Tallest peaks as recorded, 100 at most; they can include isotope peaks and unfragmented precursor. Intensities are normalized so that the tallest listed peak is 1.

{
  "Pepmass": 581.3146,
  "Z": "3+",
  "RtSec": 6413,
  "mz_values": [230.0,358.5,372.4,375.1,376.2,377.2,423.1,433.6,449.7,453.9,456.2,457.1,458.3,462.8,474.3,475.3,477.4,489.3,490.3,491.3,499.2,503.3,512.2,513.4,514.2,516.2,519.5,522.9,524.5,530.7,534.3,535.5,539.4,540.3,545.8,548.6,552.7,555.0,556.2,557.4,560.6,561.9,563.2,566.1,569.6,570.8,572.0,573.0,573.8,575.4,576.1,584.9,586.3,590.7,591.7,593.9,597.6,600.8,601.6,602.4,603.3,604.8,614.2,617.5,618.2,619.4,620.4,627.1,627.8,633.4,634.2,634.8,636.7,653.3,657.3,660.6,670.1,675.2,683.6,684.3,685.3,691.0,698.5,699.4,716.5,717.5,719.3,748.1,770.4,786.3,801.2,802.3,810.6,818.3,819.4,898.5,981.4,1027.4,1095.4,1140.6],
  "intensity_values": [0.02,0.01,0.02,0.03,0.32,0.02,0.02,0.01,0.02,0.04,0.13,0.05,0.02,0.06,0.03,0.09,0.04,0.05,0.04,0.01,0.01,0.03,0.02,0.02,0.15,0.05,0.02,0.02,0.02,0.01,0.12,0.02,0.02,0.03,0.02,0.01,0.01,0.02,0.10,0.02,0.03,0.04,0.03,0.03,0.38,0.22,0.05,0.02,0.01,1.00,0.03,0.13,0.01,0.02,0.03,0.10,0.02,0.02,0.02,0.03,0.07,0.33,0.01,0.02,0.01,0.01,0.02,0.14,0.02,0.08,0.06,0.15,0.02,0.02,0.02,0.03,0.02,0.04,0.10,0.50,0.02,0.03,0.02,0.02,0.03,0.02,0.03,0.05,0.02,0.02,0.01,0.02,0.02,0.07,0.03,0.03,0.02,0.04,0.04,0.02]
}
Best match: NDNLVYVYNLGTK[TMT6plex] (99%)
PTMs: a TMT 6/10/11-plex tag on K13
Elemental formula: C76[13C]4H125N18[15N]O24
Precursor mass error: -1.7 ppm
Bonds covered: 9 of 12
Source protein: Laminin subunit alpha-4 (LAMA4, Q16363)
Residues: 901-913
Organism: Homo sapiens
Measured neutral mass: 1740.922 Da
Residues the ladder does not order: N1-D2, N3-V5
Peak annotations: 230.0 = b2, 376.2 = y1, 377.2 = y1 isotope, 462.8 = y6^2+, 516.2 = y3-H2O, 534.3 = y3, 535.5 = y3 isotope, 556.2 = b5, 557.4 = b5 isotope, 575.4 = prec-H2O^3+, 584.9 = y8-H2O^2+, 593.9 = y8^2+, 604.8 = b10^2+, 633.4 = b11^2+, 634.8 = y9-NH3^2+ or y9-H2O^2+, 684.3 = b12^2+, 719.3 = b6, 818.3 = b7, 819.4 = b7 isotope, 981.4 = b8, 1095.4 = b9

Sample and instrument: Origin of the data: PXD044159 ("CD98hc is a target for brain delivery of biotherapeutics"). In terms of species, the sample is from Homo sapiens. Proteins were cut into peptides with trypsin. Measured on Orbitrap Fusion (CID). Low-resolution MS/MS; allow 0.5 m/z on fragment masses.